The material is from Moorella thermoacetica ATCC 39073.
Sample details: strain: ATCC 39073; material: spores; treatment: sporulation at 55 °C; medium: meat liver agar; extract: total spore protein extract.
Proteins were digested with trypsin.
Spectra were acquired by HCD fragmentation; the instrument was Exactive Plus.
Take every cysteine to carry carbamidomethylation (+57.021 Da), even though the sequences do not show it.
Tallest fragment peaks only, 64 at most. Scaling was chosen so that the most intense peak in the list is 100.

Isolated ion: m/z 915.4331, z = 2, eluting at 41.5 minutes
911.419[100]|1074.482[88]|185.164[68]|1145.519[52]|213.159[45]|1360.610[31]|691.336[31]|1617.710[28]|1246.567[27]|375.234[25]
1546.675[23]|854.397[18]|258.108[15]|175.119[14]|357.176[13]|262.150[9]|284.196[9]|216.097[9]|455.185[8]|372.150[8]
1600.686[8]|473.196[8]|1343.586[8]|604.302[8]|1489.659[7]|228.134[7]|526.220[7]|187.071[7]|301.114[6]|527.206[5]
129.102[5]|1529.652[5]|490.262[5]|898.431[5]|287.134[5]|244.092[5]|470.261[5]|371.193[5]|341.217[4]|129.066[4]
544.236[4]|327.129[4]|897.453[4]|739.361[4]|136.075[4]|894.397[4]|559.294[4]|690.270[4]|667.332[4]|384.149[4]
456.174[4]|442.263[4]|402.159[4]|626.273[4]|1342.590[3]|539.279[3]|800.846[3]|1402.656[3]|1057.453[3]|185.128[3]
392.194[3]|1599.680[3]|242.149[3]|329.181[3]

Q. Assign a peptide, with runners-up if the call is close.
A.
#1 VIAGENTAYGYSNDLSR (firm)

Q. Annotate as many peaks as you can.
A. 175.12 y1, 262.15 y2, 375.23 y3, 490.26 y4, 604.30 y5, 691.34 y6, 854.40 y7, 911.42 y8, 1074.48 y9, 1145.52 y10, 1246.57 y11, 1360.61 y12, 1489.66 y13, 1546.68 y14, 1617.71 y15, 213.16 b2, 284.20 b3, 341.22 b4, 470.26 b5, 894.40 y8-NH3, 1057.45 y9-NH3, 1342.59 y12-H2O, 1343.59 y12-NH3, 1529.65 y14-NH3, 1600.69 y15-NH3, 800.85 y15-NH3++, 739.36 b8-NH3, 185.16 a2, 442.26 a5, 129.07 internal AG, 185.13 internal IA, 187.07 internal GE, 216.10 internal NT, 242.15 internal IAG, 244.09 internal EN, 258.11 internal AGE, 287.13 internal NTA, 301.11 internal GEN, 371.19 internal IAGE, 372.15 internal AGEN, 402.16 internal GENT, 136.08 Imm-Y

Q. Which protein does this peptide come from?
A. Metalloprotease TldD (Moth_1542, Q2RI88), residues 57 to 73; it is shared, with other genes numbering 1.

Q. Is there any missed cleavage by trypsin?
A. No missed sites.